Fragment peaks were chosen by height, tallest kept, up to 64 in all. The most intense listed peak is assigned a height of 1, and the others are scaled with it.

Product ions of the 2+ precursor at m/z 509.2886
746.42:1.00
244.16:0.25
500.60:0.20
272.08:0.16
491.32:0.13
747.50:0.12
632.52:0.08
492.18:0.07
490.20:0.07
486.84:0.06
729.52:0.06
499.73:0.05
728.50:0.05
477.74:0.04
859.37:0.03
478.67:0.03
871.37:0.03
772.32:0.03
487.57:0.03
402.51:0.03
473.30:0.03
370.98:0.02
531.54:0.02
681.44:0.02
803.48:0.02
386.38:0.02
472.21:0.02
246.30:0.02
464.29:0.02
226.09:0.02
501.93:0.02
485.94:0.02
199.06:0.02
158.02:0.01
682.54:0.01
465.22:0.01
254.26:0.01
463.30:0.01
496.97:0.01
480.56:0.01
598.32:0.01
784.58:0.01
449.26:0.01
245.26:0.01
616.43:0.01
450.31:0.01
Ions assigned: 746.42 [y7]; 244.16 [a2]; 500.60 [precursor-H2O²⁺]; 272.08 [b2]; 747.50 [y7+i]; 632.52 [y6]; 728.50 [y7-H2O]; 859.37 [y8]; 871.37 [b8]; 772.32 [b7]
First choice: [Carbamidomethyl]-TLNTEGVVK
ID confidence: likely
Measured neutral mass: 1016.563 Da

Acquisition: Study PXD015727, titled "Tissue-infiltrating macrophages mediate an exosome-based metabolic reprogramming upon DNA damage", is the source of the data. organism=Mus musculus. Experimental condition: run type: fraction series; material: bone marrow-derived macrophage conditioned medium; medium: serum-free medium; time: 24 hours culture; extract: SDS-PAGE gel slices, in-gel trypsin digest. Protein digestion was performed with trypsin. The peptides were measured on LTQ Orbitrap. Low-resolution MS/MS; allow 0.5 m/z on fragment masses.